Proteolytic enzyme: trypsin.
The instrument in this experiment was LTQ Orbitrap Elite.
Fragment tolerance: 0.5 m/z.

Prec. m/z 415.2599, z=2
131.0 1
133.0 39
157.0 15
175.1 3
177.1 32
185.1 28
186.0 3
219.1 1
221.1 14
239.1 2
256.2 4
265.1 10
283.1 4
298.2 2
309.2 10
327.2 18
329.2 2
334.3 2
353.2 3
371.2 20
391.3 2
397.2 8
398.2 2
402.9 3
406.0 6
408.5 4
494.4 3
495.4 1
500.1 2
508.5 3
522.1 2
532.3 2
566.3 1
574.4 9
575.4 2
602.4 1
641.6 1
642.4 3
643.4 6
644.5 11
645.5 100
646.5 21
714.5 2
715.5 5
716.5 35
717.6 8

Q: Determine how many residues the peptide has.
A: It has 7 residues.

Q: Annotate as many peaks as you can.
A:
m/z 298.2: y2
m/z 574.4: y4
m/z 645.5: y5
m/z 716.5: y6
m/z 185.1: b2
m/z 256.2: b3
m/z 532.3: b5
m/z 157.0: a2
m/z 575.4: y4 isotope
m/z 646.5: y5 isotope
m/z 717.6: y6 isotope

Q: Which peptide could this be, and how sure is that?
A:
1. IAAYLFK[+4.0251], high

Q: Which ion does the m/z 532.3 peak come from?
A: That peak, m/z 532.3, is b5: the first 5 residues (IAAYL), charge 1+.

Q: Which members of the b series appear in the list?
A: b2, b3 and b5.